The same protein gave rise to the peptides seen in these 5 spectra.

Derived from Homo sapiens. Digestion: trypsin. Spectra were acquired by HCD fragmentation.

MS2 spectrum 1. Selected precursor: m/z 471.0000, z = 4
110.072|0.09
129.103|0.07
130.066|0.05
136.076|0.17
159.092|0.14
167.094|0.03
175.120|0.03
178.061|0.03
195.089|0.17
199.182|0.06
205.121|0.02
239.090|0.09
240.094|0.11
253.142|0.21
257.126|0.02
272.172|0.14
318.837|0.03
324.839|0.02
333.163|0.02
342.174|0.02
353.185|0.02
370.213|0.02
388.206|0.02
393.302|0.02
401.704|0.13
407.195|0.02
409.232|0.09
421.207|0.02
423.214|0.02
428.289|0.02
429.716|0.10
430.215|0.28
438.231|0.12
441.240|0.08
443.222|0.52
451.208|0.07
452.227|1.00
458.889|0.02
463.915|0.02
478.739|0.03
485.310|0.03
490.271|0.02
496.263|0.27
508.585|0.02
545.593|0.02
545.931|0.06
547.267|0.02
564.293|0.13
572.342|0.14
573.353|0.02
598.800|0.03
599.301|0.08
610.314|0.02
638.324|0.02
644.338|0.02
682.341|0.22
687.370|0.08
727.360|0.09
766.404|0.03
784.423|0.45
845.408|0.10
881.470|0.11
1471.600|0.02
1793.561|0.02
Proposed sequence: HERPAGPGTPPPDSGPLAK
Conf.: probable
Marked peaks: 452.227: b9^2+ | 443.222: b9-18^2+ | 784.423: y8 | 572.342: y6 | 401.704: b8^2+ | 881.470: y9 | 110.072: imm(H) | 727.360: b7-18 | 441.240: y9^2+ | 687.370: y7 | 129.103: y1-18 | 485.310: y5 | 428.289: y4 | 407.195: internal PPPD | 353.185: internal PGTP | 423.214: b3

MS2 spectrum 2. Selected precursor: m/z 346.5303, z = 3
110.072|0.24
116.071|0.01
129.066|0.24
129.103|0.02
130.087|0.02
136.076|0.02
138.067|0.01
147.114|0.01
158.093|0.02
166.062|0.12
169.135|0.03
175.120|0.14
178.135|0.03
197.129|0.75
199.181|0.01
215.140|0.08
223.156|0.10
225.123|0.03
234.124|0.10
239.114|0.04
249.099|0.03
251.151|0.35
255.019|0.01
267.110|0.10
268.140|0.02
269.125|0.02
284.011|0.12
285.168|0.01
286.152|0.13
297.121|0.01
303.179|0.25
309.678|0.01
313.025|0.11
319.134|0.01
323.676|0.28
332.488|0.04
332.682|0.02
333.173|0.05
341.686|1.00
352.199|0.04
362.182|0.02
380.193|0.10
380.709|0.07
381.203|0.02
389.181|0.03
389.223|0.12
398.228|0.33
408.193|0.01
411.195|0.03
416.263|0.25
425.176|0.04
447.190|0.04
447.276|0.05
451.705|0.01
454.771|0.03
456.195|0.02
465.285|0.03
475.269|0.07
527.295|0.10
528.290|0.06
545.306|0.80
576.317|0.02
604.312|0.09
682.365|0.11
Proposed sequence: EILHEIQR
Conf.: confident
Marked peaks: 341.686: y5^2+ | 545.306: y4 | 251.151: internal LH | 398.228: y6^2+ | 303.179: y2 | 416.263: y3 | 110.072: imm(H) | 175.120: y1 | 286.152: y2-17 | 389.223: y6-18^2+ | 682.365: y5 | 380.193: internal LHE | 223.156: internal LH-28 | 527.295: y4-18 | 267.110: internal HE | 604.312: b5-18 | 215.140: a2 | 475.269: b4-18 | 333.173: y5-17^2+ | 239.114: internal HE-28 | 225.123: b2-18 | 454.771: y7^2+ | 249.099: internal HE-18 | 158.093: y1-17 | 362.182: internal LHE-18 | 332.682: y5-18^2+ | 285.168: y2-18

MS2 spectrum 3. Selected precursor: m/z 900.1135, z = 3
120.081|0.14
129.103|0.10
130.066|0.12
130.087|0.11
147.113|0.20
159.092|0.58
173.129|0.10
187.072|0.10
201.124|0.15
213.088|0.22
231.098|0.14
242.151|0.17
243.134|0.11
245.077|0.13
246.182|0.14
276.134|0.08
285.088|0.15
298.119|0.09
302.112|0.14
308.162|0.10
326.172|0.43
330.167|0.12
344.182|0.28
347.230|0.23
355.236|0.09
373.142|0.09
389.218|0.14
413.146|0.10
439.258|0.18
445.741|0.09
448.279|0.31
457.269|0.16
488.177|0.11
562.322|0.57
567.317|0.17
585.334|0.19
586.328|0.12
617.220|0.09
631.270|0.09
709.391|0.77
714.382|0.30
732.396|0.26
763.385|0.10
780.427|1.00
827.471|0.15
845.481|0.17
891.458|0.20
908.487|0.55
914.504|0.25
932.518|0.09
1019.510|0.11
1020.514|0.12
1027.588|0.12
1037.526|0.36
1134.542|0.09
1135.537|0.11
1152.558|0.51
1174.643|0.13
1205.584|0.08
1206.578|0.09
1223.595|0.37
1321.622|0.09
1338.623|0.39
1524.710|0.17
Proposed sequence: ETILQFLSLEWDADEQAFNTTVK
Conf.: confident
Marked peaks: 780.427: y7 | 709.391: y6 | 159.092: imm(W) | 562.322: y5 | 908.487: y8 | 1152.558: y10 | 326.172: b3-18 | 1338.623: y12 | 1223.595: y11 | 1037.526: y9 | 448.279: y4 | 714.382: b6-18 | 344.182: b3 | 732.396: b6 | 914.504: b8-18 | 347.230: y3 | 213.088: b2-18 | 147.113: y1 | 891.458: y8-17 | 439.258: b4-18 | 242.151: internal LQ | 845.481: b7 | 567.317: b5-18 | 1524.710: y13 | 457.269: b4 | 827.471: b7-18 | 201.124: internal LS | 389.218: internal LQF | 120.081: imm(F) | 246.182: y2 | 231.098: b2 | 245.077: internal DE | 1174.643: b10 | 330.167: internal SLE | 1027.588: b9-18 | 488.177: internal WDAD | 130.087: y1-17 | 1135.537: y10-17 | 243.134: internal LE | 129.103: y1-18 | 187.072: internal DA | 173.129: internal LS-28 | 932.518: b8 | 445.741: y8-18^2+ | 1134.542: y10-18 | 355.236: internal ILQ | 1206.578: y11-17 | 276.134: internal QF | 1205.584: y11-18

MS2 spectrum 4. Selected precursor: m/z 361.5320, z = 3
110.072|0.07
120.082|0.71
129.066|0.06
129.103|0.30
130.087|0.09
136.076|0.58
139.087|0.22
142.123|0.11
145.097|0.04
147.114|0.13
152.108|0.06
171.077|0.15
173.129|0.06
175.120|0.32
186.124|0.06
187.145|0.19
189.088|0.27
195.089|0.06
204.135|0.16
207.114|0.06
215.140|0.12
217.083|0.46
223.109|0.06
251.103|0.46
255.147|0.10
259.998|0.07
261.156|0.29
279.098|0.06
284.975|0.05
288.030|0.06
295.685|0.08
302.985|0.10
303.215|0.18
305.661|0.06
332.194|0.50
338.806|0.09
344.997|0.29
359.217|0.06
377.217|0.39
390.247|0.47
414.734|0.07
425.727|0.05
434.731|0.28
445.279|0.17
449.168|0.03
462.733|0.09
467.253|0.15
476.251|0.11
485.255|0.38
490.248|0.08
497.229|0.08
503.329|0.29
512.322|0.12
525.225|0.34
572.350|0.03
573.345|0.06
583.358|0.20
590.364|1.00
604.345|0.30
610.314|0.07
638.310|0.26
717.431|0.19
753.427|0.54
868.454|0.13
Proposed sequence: ITDYSISKR
Conf.: confident
Marked peaks: 590.364: y5 | 136.076: imm(Y) | 753.427: y6 | 390.247: y3 | 217.083: internal TD | 251.103: internal YS | 377.217: y6^2+ | 485.255: y8^2+ | 175.120: y1 | 503.329: y4 | 434.731: y7^2+ | 189.088: internal TD-28 | 187.145: a2 | 303.215: y2 | 868.454: y7 | 215.140: b2 | 476.251: y8-18^2+ | 295.685: y5^2+ | 279.098: internal DY | 223.109: internal YS-28 | 425.727: y7-18^2+ | 572.350: y5-18

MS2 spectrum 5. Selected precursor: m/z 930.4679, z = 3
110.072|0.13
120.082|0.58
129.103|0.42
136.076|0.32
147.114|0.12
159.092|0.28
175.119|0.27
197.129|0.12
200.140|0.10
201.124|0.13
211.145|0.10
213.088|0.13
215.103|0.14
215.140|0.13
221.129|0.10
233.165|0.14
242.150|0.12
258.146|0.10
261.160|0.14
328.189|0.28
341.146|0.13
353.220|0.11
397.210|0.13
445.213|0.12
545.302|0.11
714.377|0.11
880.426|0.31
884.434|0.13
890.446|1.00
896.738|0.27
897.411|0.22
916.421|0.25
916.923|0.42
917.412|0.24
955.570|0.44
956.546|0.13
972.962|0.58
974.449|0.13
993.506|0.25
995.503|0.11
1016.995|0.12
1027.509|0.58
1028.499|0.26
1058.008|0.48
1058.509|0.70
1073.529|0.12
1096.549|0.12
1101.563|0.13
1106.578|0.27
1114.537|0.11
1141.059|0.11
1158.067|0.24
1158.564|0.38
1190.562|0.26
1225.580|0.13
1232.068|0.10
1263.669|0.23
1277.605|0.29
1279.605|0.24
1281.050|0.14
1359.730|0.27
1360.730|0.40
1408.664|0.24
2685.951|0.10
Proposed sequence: VDLFSLGIIFFEMSYHPMVTASER
Conf.: probable
Marked peaks: 890.446: y8 | 1058.509: y18^2+ 13C | 120.082: imm(F) | 972.962: y16^2+ | 1027.509: y9 | 1058.008: y18^2+ | 916.923: y15^2+ 13C | 1158.564: y20^2+ 13C | 136.076: imm(Y) | 1277.605: y11 | 328.189: b3 | 175.119: y1 | 1190.562: y10 | 916.421: y15^2+ | 1158.067: y20^2+ | 215.103: b2 | 110.072: imm(H) | 714.377: b7-18 | 1114.537: y19^2+ | 258.146: internal SLG

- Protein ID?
  eIF-2-alpha kinase GCN2 (EIF2AK4, Q9P2K8).